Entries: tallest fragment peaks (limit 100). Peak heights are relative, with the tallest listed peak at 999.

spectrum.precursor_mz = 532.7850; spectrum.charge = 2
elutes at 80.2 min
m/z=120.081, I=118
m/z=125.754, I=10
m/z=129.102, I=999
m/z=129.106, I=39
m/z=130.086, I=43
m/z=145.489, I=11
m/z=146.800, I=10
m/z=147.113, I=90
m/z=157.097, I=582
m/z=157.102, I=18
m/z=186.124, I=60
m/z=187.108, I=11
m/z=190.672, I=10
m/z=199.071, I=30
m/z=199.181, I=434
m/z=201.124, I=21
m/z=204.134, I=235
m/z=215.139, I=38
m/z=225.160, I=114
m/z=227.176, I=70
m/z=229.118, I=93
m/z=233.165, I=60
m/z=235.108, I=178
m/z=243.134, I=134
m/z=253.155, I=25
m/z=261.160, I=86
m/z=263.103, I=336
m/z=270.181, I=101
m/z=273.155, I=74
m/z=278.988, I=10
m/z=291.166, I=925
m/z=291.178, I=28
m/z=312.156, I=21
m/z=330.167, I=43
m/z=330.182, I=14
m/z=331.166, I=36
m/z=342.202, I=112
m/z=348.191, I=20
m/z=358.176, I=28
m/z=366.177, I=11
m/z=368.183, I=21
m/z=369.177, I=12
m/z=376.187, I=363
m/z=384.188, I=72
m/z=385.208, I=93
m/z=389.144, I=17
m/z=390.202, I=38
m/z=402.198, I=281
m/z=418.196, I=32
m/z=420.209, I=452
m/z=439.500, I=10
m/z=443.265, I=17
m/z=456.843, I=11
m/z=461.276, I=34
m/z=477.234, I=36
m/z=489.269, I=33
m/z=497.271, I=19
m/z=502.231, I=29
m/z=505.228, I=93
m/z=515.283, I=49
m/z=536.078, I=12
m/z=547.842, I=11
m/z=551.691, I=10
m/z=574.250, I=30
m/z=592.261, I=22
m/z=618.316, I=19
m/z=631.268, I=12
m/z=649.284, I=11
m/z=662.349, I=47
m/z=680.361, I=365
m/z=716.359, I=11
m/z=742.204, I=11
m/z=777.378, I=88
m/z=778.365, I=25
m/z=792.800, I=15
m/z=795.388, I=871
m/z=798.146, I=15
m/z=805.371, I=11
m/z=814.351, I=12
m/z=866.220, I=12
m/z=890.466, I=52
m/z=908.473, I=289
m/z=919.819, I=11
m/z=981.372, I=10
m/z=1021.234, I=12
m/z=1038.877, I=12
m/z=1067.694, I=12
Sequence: (carb)-LIDFLESGK, high, 99%
Mods: carbamylation on the N-terminus
Chemical formula: C48H77N11O16
Precursor error: +0.4 ppm
Share of listed intensity explained: 83%
Source protein: Probable ATP-dependent RNA helicase DDX17 (DDX17, Q92841)
Position in protein: 305-313
Protein's organism: Homo sapiens
Measured neutral mass: 1063.555 Da
Peak labels: y_1 = 147.113 | y_2 = 204.134 | y_3 = 291.166 | y_4 = 420.209 | y_6 = 680.361 | y_7 = 795.388 | y_8 = 908.473 | b_1 = 157.097 | b_2 = 270.181 | b_3 = 385.208 | y_1-NH3 = 130.086 | y_2-H2O = 186.124 | y_2-NH3 = 187.108 | y_3-H2O = 273.155 | y_4-H2O = 402.198 | y_5-H2O = 515.283 | y_6-H2O = 662.349 | y_7-H2O = 777.378 | y_7-NH3 = 778.365 | y_8-H2O = 890.466 | a_1 = 129.102 | int(ID-CO) = 201.124 | int(LE-CO) = 215.139 | int(ID) = 229.118 | int(FL-CO) = 233.165 | int(DF-CO) = 235.108 | int(LE) = 243.134 | int(FL) = 261.160 | int(DF) = 263.103 | int(LES-H2O) = 312.156 | int(LES) = 330.167 | int(IDF) = 376.187 | int(FLE) = 390.202 | int(FLES) = 477.234 | int(IDFL) = 489.269 | int(DFLE) = 505.228 | imm F = 120.081

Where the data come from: Taxon: Homo sapiens. Conditions of this sample: clinical group: histologically normal; time: adult; material: CD4+ T cells; extract: basic reversed-phase peptide fractionation; method: basic reversed-phase fractionation, LTQ Orbitrap Elite; fraction: 16. Protein digestion was performed with trypsin. Fragmentation method: HCD.